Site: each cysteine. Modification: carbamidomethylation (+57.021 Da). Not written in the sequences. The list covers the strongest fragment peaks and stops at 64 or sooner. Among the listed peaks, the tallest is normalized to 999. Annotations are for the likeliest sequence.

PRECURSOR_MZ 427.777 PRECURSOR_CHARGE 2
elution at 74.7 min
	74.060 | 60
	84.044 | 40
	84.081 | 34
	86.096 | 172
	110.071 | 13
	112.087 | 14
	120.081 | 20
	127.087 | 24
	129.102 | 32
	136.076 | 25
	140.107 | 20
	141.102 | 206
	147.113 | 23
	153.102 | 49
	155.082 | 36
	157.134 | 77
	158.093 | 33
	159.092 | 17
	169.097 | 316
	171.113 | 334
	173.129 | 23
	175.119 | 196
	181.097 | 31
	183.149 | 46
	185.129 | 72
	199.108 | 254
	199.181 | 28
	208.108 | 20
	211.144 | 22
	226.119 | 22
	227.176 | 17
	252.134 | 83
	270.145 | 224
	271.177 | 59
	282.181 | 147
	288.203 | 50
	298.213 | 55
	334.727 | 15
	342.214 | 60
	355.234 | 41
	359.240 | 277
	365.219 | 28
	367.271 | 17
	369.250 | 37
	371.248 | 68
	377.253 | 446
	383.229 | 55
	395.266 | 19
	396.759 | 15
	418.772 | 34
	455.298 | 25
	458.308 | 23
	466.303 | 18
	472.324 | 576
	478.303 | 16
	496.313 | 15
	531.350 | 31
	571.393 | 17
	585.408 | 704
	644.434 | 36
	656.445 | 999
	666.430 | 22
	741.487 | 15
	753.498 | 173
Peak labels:
* 175.119 = y1
* 288.203 = y2
* 359.240 = y3
* 472.324 = y4
* 585.408 = y5
* 656.445 = y6
* 753.498 = y7
* 377.253 = y7^2+
* 199.108 = b2
* 270.145 = b3
* 383.229 = b4
* 496.313 = b5
* 158.093 = y1-17
* 271.177 = y2-17
* 342.214 = y3-17
* 455.298 = y4-17
* 181.097 = b2-18
* 252.134 = b3-18
* 365.219 = b4-18
* 478.303 = b5-18
* 74.060 = a1
* 171.113 = a2
* 355.234 = a4
* 418.772 = p-18^2+
* 141.102 = PA-28 internal
* 157.134 = AL-28 internal
* 169.097 = PA internal
* 185.129 = AL internal
* 199.181 = LI-28 internal
* 227.176 = LI internal
* 282.181 = PAL internal
* 298.213 = ALI internal
* 369.250 = ALIA internal
* 466.303 = PALIA internal
* 86.096 = imm(L/I)
* 112.087 = imm(R-17)
Proposed peptide: TPALIALR (very strong, 99%)
Share of listed intensity explained: 89% | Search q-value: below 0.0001 | Neutral mass: 853.539 Da
Probable second peptide in the scan: LPLATIVK (2+, m/z 427.79): y1 147.113, b2 211.144, b4 395.266, y5 531.350, y6 644.434, y7 741.487

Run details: The study's record names Escherichia coli and Homo sapiens. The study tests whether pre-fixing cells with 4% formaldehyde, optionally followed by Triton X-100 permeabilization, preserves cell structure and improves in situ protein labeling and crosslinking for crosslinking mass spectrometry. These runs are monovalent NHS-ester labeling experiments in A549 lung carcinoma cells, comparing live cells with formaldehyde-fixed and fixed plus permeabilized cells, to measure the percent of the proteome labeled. Proteolysis was carried out with trypsin. Setup: Orbitrap Eclipse, HCD.